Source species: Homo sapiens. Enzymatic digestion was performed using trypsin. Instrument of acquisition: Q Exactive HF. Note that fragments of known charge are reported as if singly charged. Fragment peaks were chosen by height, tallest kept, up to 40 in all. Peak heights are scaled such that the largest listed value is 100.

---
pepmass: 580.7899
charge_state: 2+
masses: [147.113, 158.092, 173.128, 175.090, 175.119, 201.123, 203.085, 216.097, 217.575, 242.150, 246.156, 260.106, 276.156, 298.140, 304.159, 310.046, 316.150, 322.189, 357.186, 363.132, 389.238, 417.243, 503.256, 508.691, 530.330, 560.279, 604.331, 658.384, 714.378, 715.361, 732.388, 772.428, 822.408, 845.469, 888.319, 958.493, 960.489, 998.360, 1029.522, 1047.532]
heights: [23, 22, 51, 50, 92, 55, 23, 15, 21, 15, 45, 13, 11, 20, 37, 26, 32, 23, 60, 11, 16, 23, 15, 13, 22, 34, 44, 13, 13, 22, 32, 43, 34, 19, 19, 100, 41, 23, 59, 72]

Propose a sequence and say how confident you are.
1. MAGENQLLER, near certain, 99%

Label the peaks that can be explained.
ion	m/z
y1	175.119
y2	304.159
y3	417.243
y4	530.330
y5	658.384
y6	772.428
y8	958.493
y9	1029.522
b2	203.085
b3	260.106
y1-NH3	158.092
a2	175.090

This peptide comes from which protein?
DNA-dependent protein kinase catalytic subunit (PRKDC, P78527), residues 1927 to 1936.